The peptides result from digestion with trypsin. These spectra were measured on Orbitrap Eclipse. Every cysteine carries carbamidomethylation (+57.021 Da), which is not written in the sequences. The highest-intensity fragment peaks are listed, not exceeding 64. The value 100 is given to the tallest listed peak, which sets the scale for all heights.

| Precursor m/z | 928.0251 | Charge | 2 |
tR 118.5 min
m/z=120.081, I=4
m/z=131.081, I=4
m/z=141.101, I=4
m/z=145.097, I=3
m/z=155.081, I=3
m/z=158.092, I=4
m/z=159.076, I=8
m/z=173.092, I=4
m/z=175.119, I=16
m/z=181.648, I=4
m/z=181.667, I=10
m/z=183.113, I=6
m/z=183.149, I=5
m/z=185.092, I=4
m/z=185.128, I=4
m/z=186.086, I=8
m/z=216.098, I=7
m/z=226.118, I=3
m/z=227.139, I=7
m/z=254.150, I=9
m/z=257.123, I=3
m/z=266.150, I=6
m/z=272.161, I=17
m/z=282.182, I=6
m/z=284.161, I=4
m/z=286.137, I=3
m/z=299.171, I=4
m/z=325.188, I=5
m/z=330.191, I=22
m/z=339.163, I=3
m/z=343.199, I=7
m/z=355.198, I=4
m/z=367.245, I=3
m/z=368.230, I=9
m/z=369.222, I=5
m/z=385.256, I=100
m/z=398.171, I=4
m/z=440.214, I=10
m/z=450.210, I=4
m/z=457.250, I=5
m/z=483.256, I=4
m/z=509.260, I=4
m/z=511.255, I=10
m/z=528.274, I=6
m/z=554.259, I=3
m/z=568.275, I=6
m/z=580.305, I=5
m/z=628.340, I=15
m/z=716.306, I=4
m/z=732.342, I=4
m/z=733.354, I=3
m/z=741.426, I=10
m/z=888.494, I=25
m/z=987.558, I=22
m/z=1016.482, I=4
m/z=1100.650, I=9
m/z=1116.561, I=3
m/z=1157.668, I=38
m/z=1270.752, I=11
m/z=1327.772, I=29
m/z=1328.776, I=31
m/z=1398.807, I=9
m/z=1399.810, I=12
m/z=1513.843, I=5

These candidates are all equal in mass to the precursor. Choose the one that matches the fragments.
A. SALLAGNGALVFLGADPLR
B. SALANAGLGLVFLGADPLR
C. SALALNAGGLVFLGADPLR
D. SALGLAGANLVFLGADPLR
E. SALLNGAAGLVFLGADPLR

B

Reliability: 0.99
Fragment matches: y1 +R (175.119), y3 +PL (385.256), y6 +GAD (628.340), y7 +L (741.426), y8 +F (888.494), y9 +V (987.558), y10 +L (1100.650), y11 +G (1157.668), y12 +L (1270.752), y13 +G (1327.772), y14 +A (1398.807), b2 +SA (159.076), b3 +L (272.161), b4 +A (343.199), b6 +NA (528.274), y1-NH3 (158.092), y3-H2O (367.245), y3-NH3 (368.230), y4-NH3 (483.256), b3-H2O (254.150), b4-H2O (325.188), b5-NH3 (440.214), b6-NH3 (511.255), b7-NH3 (568.275), a2 (131.081), internal AL (185.128), internal AN (186.086), internal ANA (257.123), internal LAN (299.171), F immonium (120.081), y13 isotope (1328.776), y14 isotope (1399.810)